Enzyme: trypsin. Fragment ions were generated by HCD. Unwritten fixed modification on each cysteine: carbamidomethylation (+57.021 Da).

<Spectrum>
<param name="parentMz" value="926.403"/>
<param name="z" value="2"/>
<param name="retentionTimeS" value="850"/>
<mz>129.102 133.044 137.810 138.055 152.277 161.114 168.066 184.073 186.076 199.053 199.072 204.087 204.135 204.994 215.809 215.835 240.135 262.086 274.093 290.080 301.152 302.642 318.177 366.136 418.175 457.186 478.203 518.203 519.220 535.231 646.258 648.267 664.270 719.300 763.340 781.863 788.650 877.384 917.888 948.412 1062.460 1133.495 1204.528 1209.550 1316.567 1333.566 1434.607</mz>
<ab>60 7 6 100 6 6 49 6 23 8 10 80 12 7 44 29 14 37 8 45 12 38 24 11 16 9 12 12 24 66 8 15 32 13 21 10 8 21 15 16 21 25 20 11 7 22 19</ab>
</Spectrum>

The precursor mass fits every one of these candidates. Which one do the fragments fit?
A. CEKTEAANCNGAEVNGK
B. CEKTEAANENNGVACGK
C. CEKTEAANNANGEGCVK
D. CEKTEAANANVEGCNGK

Option D.

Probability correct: 0.99
Marked peaks: 129.102 y1-H2O | 133.044 a1 | 204.135 y2 | 262.086 a2 | 290.080 b2 | 301.152 y3-NH3 | 318.177 y3 | 418.175 b3 | 478.203 y4 | 518.203 y5-NH3 | 519.220 b4 | 535.231 y5 | 646.258 y6-H2O | 648.267 b5 | 664.270 y6 | 719.300 b6 | 763.340 y7 | 781.863 y15^2 | 877.384 y8 | 917.888 precursor-NH3^2 | 948.412 y9 | 1062.460 y10 | 1133.495 y11 | 1204.528 y12 | 1316.567 y13-NH3 | 1333.566 y13 | 1434.607 y14